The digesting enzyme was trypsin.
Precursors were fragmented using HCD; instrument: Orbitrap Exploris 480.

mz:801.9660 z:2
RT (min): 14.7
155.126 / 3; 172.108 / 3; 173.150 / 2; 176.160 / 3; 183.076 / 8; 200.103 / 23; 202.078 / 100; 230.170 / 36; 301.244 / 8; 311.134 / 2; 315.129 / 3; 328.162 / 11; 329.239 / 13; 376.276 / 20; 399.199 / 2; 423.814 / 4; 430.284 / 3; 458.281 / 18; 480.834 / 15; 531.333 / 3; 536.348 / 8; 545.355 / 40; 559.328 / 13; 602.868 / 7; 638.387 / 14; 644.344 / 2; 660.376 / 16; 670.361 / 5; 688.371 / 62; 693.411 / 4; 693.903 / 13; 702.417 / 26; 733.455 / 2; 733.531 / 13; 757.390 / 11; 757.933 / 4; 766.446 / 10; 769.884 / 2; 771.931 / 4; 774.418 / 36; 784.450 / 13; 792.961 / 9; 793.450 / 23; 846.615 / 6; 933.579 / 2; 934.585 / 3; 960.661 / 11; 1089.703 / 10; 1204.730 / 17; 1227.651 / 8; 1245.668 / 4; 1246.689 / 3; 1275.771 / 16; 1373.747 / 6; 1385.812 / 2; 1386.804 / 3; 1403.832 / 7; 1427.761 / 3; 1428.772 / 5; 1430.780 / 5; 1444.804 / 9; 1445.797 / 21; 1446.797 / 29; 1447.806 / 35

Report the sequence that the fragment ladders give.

The neutral mass calculated from the precursor m/z 801.9660 and charge 2+ is 1601.917 Da.

y ions in order from the C-terminus, measured from water plus a proton (19.018):
y1 376.276: +357.258 = K(+229.16)
y2 733.531: +357.255 = K(+229.16)
y3 846.615: +113.084 = L/I
y4 960.661: +114.046 = N
y5 1089.703: +129.042 = E
y6 1204.730: +115.027 = D
y7 1275.771: +71.041 = A
y8 1403.832: +128.061 = Q
Taking the last y ion from MH+ leaves 199.09 = a gap that may be A + Q (this step gives no order)

b ions read from the N-terminal end; the starting point is a proton (1.007):
b2 200.103: +199.096 = a gap that may be A + Q (this step gives no order)
b3 328.162: +128.059 = Q
b4 399.199: +71.037 = A
b ion 1227.651: +828.452 = a gap (residues unknown)
Taking water and the last b ion from MH+ leaves 357.26 = K(+229.16)

Reading, N- to C-terminus: {199.096}QADENLK[+229.1629]K[+229.1629] (unresolved stretches are given as masses). Mass does not tell L from I, so L stands for either.

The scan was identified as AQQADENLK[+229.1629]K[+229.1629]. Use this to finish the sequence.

199.096: AQ, 199.096 by calculation
Calculated mass 1601.914 Da; observed 1601.917 Da.

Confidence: 99%
Peak annotations:
172.108: a2
183.076: b2-NH3
200.103: b2
230.170: whole tag
311.134: b3-NH3
315.129: int. QAD
328.162: b3
376.276: y1
399.199: b4
536.348: y5-H2O^2
545.355: y5^2
602.868: y6^2
638.387: y7^2
693.411: y8-H2O^2
693.903: y8-NH3^2
702.417: y8^2
733.531: y2
757.933: y9-NH3^2
766.446: y9^2
792.961: parent-H2O^2
793.450: parent-NH3^2
846.615: y3
960.661: y4
1089.703: y5
1204.730: y6
1227.651: b9
1275.771: y7
1385.812: y8-H2O
1386.804: y8-NH3
1403.832: y8